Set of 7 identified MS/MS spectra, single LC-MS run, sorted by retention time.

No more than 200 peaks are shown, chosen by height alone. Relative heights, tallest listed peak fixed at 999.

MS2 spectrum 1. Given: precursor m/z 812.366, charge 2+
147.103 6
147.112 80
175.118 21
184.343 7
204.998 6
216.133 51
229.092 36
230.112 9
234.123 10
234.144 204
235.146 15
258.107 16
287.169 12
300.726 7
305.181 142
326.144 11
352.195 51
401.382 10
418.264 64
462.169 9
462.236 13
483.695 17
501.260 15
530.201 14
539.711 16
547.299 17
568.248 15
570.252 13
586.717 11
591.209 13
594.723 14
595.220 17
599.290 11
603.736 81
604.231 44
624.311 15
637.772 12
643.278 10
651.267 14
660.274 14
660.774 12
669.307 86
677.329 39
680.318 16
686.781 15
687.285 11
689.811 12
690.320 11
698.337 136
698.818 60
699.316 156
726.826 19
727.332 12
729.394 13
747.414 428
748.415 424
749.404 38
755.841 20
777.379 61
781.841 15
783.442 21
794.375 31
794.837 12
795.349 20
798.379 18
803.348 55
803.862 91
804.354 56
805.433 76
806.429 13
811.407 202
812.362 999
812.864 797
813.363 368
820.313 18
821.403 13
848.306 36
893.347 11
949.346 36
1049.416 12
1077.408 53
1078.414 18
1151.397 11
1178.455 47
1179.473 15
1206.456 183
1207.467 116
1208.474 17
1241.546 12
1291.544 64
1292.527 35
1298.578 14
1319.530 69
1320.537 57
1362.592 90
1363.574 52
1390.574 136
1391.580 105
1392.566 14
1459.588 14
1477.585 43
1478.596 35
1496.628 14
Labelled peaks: 147.11 y1 +K; 234.14 y2 +S; 305.18 y3 +A; 418.26 y4 +L; 547.30 y5 +E; 1241.55 y11; 1298.58 y12 +G; 726.83 y14 2+ +GP; 229.09 b4; 326.14 b5 +P; 591.21 b8 +GGE(+21.98); 848.31 b10 +QE; 949.35 b11 +T; 1077.41 b12 +Q; 1206.46 b13 +E; 1319.53 b14 +L; 1390.57 b15 +A; 1477.59 b16 +S; 216.13 y2-H2O; 287.17 y3-H2O; 689.81 y13-NH3 2+; 1459.59 b16-H2O; 820.31 a10; 1049.42 a12; 1178.46 a13; 1291.54 a14; 803.35 parent-H2O 2+; 803.86 parent-NH3 2+; 812.36 parent 2+; 235.15 y2 13C; 727.33 y14 2+ 13C; 812.86 parent 2+ 13C; 813.36 parent 2+ 13C2; 1078.41 b12 13C; 1207.47 b13 13C; 1208.47 b13 13C2; 1320.54 b14 13C; 1391.58 b15 13C; 1478.60 b16 13C
What it could be:
  GGGGPGGEQETQELASK, carrying a sodium ion in place of a proton (+21.982 Da) at an undetermined site (confidence 90%)

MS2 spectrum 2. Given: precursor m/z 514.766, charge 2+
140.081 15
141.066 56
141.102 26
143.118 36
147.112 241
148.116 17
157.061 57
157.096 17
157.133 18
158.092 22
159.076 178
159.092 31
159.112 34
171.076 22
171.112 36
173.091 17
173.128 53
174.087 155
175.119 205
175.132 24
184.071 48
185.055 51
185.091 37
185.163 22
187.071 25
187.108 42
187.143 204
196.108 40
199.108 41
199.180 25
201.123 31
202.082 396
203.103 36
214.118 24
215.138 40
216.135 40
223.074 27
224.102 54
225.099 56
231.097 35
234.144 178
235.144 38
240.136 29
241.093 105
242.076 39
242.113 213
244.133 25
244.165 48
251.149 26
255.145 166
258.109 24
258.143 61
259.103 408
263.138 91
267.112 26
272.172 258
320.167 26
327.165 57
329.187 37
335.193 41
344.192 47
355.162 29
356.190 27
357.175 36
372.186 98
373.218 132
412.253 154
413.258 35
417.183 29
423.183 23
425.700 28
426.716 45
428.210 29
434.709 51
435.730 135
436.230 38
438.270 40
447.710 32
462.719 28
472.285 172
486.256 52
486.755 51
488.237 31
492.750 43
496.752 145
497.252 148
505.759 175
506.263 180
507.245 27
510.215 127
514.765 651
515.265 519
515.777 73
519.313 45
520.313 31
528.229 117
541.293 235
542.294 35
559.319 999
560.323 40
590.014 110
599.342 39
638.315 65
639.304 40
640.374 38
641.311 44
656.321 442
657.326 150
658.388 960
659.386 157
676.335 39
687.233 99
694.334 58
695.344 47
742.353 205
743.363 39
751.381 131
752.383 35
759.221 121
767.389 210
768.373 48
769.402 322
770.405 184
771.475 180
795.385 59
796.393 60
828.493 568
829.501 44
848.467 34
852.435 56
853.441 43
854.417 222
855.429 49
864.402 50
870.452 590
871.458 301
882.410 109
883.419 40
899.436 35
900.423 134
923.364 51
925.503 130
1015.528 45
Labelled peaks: 147.11 y1 +K; 234.14 y2 +S; 335.19 y3 +T; 519.31 y5 +LA; 656.32 y6 +D(+21.98); 769.40 y7 +L; 870.45 y8 +T; 435.73 y8 2+; 486.26 y9 2+ +T; 159.08 b2 +GT; 510.22 b5 +TLD(+21.98); 694.33 b7 +LA; 795.39 b8 +T; 882.41 b9 +S; 216.14 y2-H2O; 638.32 y6-H2O; 852.44 y8-H2O; 141.07 b2-H2O; 242.11 b3-H2O; 864.40 b9-H2O; 767.39 a8; 854.42 a9; 505.76 parent-H2O 2+; 514.77 parent 2+; 423.18 int(D(+21.98)LAT); 148.12 y1 13C; 436.23 y8 2+ 13C; 486.76 y9 2+ 13C; 506.26 parent-H2O 2+ 13C; 515.27 parent 2+ 13C; 520.31 y5 13C; 657.33 y6 13C; 770.41 y7 13C; 796.39 b8 13C; 853.44 y8-H2O 13C; 871.46 y8 13C; 883.42 b9 13C
What it could be:
  GTTLDLATSK with a sodium ion in place of a proton (+21.982 Da); the site is not settled (confidence 90%)

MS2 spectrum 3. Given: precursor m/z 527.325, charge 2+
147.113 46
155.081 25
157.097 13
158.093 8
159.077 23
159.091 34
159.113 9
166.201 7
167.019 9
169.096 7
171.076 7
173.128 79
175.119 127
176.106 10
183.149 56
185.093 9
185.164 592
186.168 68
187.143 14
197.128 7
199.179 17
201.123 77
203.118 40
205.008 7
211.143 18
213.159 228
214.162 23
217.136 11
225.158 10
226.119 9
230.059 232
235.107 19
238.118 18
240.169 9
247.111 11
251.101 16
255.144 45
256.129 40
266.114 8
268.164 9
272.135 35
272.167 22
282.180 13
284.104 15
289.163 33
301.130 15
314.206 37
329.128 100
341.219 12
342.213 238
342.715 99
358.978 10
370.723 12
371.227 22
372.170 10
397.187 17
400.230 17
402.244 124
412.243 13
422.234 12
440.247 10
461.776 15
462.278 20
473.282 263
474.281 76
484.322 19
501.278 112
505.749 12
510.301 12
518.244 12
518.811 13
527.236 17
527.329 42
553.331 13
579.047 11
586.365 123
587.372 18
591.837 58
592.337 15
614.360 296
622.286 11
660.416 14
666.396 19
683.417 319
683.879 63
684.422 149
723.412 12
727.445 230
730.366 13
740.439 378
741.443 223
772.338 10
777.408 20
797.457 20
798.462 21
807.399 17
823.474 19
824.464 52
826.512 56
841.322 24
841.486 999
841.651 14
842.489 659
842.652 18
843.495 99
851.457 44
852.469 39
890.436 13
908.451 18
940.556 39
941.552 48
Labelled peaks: 175.12 y1 +R; 289.16 y2 +N; 402.24 y3 +L; 473.28 y4 +A; 586.37 y5 +L; 683.42 y6 +P; 342.21 y6 2+; 740.44 y7 +G; 370.72 y7 2+; 841.49 y8 +T; 940.56 y9 +V; 213.16 b2 +LV; 314.21 b3 +T; 371.23 b4 +G; 158.09 y1-NH3; 272.14 y2-NH3; 666.40 y6-NH3; 723.41 y7-NH3; 823.47 y8-H2O; 824.46 y8-NH3; 412.24 y8-H2O 2+; 461.78 y9-H2O 2+; 185.16 a2; 518.81 parent-NH3 2+; 155.08 int(GP); 159.08 int(TG); 173.13 int(VT-CO); 183.15 int(PL-CO); 201.12 int(VT); 211.14 int(PL); 238.12 int(TGP-H2O); 256.13 int(TGP); 268.16 int(GPL); 282.18 int(PLA); 186.17 a2 13C; 214.16 b2 13C; 342.72 y6 2+ 13C; 474.28 y4 13C; 587.37 y5 13C; 684.42 y6 13C; 741.44 y7 13C; 842.49 y8 13C; 843.50 y8 13C2
What it could be:
  LVTGPLALNR (confidence 99%)
Theoretical neutral mass: 1052.6342 Da; Order not fixed by the main ion series: none

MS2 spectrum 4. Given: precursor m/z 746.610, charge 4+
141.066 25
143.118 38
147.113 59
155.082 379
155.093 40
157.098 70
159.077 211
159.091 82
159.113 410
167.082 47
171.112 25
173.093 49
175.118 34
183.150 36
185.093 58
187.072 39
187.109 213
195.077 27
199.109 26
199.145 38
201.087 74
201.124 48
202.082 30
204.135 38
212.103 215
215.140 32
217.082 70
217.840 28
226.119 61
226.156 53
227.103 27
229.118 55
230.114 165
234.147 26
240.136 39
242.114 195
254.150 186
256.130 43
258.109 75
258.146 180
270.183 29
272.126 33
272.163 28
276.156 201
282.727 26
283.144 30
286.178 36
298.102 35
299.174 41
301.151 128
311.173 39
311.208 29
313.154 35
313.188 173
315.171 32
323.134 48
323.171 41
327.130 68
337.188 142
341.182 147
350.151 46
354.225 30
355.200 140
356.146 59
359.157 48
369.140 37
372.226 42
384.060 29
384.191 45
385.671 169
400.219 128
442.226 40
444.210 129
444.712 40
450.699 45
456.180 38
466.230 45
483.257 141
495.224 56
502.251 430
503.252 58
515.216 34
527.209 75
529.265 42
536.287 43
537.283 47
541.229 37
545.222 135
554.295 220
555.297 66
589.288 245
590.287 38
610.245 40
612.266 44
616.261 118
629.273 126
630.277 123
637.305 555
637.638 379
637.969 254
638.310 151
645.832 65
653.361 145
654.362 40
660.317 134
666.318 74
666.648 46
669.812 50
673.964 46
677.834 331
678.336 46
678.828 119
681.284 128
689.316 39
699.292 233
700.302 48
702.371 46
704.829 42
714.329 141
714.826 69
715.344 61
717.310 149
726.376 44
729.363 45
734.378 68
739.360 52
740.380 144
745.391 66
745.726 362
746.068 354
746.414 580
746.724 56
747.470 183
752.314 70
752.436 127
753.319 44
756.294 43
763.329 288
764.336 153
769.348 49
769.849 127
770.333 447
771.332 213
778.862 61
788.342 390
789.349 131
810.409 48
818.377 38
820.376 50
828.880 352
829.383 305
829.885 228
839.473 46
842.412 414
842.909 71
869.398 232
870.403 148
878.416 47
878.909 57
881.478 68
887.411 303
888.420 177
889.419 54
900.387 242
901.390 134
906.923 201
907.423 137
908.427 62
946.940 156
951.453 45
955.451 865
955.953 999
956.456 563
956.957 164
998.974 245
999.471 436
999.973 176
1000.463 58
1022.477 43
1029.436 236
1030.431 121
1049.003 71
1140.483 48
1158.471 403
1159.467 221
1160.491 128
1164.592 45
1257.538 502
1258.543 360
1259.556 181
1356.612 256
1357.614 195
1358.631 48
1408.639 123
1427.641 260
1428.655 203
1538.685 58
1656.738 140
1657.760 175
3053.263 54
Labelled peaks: 147.11 y1 +K; 276.16 y2 +E; 502.25 y4 +PE; 589.29 y5 +S; 660.32 y6 +A; 763.33 y7 +C; 900.39 y8 +H; 450.70 y8 2+; 1029.44 y9 +E; 515.22 y9 2+; 1158.47 y10 +E; 1257.54 y11 +V; 629.27 y11 2+; 1356.61 y12 +V; 1427.64 y13 +A; 714.33 y13 2+; 1656.74 y15 +TQ; 828.88 y15 2+; 878.42 y16 2+ +V; 906.92 y17 2+ +G; 955.45 y18 2+ +P; 637.31 y18 3+; 998.97 y19 2+ +S; 666.32 y19 3+; 159.08 b2 +AS; 230.11 b3 +A; 359.16 b4 +E; 545.22 b6 +GE; 616.26 b7 +A; 717.31 b8 +T; 788.34 b9 +A; 887.41 b10 +V; 258.15 y2-H2O; 669.81 y12-H2O 2+; 1538.69 y14-NH3; 769.35 y14-H2O 2+; 769.85 y14-NH3 2+; 820.38 y15-NH3 2+; 946.94 y18-NH3 2+; 141.07 b2-H2O; 212.10 b3-H2O; 527.21 b6-H2O; 699.29 b8-H2O; 770.33 b9-H2O; 869.40 b10-H2O; 689.32 a8; 143.12 int(AV-CO); 155.08 int(PG); 157.10 int(GV); 159.11 int(VS-CO); 167.08 int(SP-H2O); 171.11 int(AV); 173.09 int(AT); 185.09 int(SP); 187.07 int(EG); 187.11 int(VS); 199.11 int(PE-CO); 199.15 int(VV); 201.09 int(AE); 201.12 int(VT); 227.10 int(PE); 229.12 int(VE); 242.11 int(SPG); 254.15 int(PGV); 256.13 int(ASP); 258.11 int(AEG); 270.18 int(AVV); 272.16 int(TAV); 286.18 int(VVS); 299.17 int(QAV); 301.15 int(TQA); 341.18 int(VSPG); 355.20 int(PGVT); 356.15 int(PEE); 400.22 int(VTQA); 483.26 int(PGVTQ); 495.22 int(VEEH); 554.30 int(PGVTQA); 503.25 y4 13C; 555.30 int(PGVTQA) 13C; 590.29 y5 13C; 637.64 y18 3+ 13C; 637.97 y18 3+ 13C2; 666.65 y19 3+ 13C; 700.30 b8-H2O 13C; 714.83 y13 2+ 13C; 764.34 y7 13C; 771.33 b9-H2O 13C; 789.35 b9 13C; 829.38 y15 2+ 13C; 829.89 y15 2+ 13C2; 870.40 b10-H2O 13C; 888.42 b10 13C; 889.42 b10 13C2; 901.39 y8 13C; 907.42 y17 2+ 13C; 955.95 y18 2+ 13C; 956.46 y18 2+ 13C2; 956.96 y18 2+ 13C3; 999.47 y19 2+ 13C; 999.97 y19 2+ 13C2; 1030.43 y9 13C; 1159.47 y10 13C; 1258.54 y11 13C; 1259.56 y11 13C2; 1357.61 y12 13C; 1428.66 y13 13C
What it could be:
  ASAEGEATAVVSPGVTQAVVEEHCASPEEK picked at isotope +1 (confidence 99%)
Theoretical neutral mass: 2981.3924 Da; Order not fixed by the main ion series: A1-S2, G5-E6, T16-Q17, P27-E28

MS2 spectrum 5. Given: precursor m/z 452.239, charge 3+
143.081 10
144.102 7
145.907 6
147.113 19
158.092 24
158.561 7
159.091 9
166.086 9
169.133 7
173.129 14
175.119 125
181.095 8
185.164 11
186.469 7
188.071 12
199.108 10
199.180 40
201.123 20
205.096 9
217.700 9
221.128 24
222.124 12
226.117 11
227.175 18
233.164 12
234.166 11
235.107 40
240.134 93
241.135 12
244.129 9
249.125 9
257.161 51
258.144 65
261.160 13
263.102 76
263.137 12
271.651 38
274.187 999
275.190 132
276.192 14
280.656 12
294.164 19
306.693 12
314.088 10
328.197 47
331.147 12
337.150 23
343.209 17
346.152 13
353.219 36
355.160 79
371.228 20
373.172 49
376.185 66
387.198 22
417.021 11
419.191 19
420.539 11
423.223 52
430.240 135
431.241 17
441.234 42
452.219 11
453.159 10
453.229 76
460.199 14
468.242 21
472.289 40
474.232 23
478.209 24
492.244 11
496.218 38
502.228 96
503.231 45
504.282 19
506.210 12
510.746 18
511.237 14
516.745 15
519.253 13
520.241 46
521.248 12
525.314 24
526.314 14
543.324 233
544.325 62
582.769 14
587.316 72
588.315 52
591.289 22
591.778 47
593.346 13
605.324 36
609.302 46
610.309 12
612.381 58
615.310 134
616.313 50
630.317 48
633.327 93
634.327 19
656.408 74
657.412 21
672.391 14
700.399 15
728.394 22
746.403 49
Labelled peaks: 175.12 y1 +R; 274.19 y2 +V; 205.10 y3 2+ +C(+31.99); 496.22 y4 +S; 609.30 y5 +L; 258.14 b2 +EK; 373.17 b3 +D; 520.24 b4 +F; 633.33 b5 +I; 746.40 b6 +I; 158.09 y1-NH3; 257.16 y2-NH3; 478.21 y4-H2O; 591.29 y5-H2O; 240.13 b2-H2O; 355.16 b3-H2O; 502.23 b4-H2O; 615.31 b5-H2O; 728.39 b6-H2O; 492.24 a4; 173.13 int(LS-CO); 199.18 int(II-CO); 201.12 int(LS); 227.18 int(II); 233.16 int(FI-CO); 235.11 int(DF-CO); 244.13 int(KD); 261.16 int(FI); 263.10 int(DF); 376.19 int(DFI); 504.28 int(KDFI); 241.14 b2-H2O 13C; 275.19 y2 13C; 276.19 y2 13C2; 503.23 b4-H2O 13C; 521.25 b4 13C; 610.31 y5 13C; 616.31 b5-H2O 13C; 634.33 b5 13C
What it could be:
  EKDFIILSC(+31.99)VR (confidence 90%)
Theoretical neutral mass: 1353.6962 Da; Order not fixed by the main ion series: E1-K2

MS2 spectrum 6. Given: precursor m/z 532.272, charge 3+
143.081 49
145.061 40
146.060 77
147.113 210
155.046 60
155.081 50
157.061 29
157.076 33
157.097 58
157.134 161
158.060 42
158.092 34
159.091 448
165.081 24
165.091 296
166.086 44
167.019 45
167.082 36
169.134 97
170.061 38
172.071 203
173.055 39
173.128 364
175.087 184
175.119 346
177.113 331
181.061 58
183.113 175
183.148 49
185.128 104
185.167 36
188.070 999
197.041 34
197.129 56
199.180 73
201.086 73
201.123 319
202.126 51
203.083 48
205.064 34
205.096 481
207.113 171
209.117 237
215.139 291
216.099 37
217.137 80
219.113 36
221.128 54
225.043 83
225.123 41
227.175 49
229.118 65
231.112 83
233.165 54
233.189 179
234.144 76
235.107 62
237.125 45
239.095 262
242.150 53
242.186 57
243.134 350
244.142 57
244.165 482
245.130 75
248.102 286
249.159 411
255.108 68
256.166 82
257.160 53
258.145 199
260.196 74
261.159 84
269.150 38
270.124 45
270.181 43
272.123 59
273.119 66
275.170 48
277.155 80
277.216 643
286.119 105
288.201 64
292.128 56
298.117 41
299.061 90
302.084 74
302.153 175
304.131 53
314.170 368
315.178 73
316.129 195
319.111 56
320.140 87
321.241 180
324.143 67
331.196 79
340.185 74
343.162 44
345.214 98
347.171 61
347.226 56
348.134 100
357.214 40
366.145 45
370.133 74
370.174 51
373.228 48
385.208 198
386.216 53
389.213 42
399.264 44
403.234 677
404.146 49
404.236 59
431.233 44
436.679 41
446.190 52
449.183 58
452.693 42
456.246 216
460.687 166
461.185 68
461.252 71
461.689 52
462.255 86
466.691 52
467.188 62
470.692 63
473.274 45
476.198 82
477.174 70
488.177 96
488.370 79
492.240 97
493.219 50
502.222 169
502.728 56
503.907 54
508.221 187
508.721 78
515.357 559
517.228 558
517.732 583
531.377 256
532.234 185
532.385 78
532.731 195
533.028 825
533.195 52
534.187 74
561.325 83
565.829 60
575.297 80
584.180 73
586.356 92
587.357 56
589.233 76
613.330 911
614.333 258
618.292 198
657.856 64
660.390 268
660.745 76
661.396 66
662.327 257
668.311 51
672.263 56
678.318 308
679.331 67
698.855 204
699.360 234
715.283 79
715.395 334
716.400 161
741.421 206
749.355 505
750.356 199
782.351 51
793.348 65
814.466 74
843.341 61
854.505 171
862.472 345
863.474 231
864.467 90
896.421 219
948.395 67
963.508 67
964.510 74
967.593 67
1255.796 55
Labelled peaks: 147.11 y1 +K; 275.17 y2 +Q; 461.25 y3 +W; 575.30 y4 +N; 662.33 y5 +S; 749.36 y6 +S; 896.42 y7 +F; 243.13 b2 +LE; 314.17 b3 +A; 257.16 y2-H2O; 258.15 y2-NH3; 225.12 b2-H2O; 215.14 a2; 159.09 immonium W; 750.36 y6 13C
What it could be:
  LEALAAEFSSNWQK picked at isotope +1 (confidence 90%)
Theoretical neutral mass: 1592.7835 Da; Order not fixed by the main ion series: L1-E2, L4-E7

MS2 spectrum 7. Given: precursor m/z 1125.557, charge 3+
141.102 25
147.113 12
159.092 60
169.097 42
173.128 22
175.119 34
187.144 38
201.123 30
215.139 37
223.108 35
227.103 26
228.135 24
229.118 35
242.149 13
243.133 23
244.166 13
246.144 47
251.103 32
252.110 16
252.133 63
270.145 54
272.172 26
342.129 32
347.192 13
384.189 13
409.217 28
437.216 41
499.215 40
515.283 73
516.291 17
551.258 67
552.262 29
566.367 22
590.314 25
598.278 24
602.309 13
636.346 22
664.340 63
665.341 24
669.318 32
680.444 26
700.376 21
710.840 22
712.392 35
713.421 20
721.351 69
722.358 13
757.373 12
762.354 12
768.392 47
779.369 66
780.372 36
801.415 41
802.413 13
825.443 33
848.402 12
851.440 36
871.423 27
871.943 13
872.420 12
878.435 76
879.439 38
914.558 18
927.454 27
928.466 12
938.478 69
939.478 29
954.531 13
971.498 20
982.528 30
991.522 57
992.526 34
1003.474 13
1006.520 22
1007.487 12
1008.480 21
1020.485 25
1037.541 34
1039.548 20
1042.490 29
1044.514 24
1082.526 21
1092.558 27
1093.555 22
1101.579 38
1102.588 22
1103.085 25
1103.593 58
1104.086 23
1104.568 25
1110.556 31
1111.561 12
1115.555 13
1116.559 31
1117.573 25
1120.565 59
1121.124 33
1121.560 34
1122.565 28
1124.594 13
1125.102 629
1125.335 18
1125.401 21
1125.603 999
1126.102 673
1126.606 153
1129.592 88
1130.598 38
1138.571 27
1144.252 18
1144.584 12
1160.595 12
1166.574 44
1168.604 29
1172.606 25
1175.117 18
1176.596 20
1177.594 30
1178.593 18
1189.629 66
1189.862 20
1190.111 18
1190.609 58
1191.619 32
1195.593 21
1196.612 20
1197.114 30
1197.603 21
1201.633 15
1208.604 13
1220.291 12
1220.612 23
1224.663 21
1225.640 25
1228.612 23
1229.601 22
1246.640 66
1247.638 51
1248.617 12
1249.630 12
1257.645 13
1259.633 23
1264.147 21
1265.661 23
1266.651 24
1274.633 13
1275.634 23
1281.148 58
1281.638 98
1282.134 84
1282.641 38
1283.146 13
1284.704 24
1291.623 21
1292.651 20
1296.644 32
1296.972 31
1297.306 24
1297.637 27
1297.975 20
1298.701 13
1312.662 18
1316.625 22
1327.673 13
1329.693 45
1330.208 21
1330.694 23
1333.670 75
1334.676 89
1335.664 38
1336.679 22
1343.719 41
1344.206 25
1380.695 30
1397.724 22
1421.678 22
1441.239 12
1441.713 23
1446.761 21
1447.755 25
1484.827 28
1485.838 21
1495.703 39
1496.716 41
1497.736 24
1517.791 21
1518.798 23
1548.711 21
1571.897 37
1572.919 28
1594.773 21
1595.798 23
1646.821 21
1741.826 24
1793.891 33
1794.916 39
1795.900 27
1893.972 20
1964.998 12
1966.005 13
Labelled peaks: 175.12 y1 +R; 712.39 y6; 1092.56 y10; 1189.63 y11 +P; 1246.64 y12 +G; 1333.67 y13 +S; 1446.76 y14 +I; 1517.79 y15 +A; 1646.82 y16 +E; 1793.89 y17 +F; 1281.15 y25 2+; 251.10 b2 +SY; 1172.61 y11-NH3; 1228.61 y12-H2O; 1316.63 y13-NH3; 938.48 y18-NH3 2+; 1116.56 y22-NH3 2+; 1496.72 y29-NH3 2+; 223.11 a2; 1093.56 y10 13C; 1247.64 y12 13C; 1334.68 y13 13C; 1447.76 y14 13C; 1518.80 y15 13C
What it could be:
  SYIEGYVPSQADVAVFEAISGPPPADLCHALR picked at isotope +2 (confidence 90%)
Theoretical neutral mass: 3371.6496 Da; Order not fixed by the main ion series: S1-Y2, I3-V7, P8-V15, P23-D26, L27-L31

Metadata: Organism(s): Rattus norvegicus. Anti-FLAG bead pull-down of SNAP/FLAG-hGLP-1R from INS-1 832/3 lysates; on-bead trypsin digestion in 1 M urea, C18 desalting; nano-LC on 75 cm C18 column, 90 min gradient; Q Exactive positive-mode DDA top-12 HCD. Sample details: material: beta cell line (insulinoma cells); extract: anti-FLAG co-immunoprecipitate, on-bead tryptic digest. The digestion used trypsin. The fragmentation method was HCD, and the measurements were made on Q Exactive.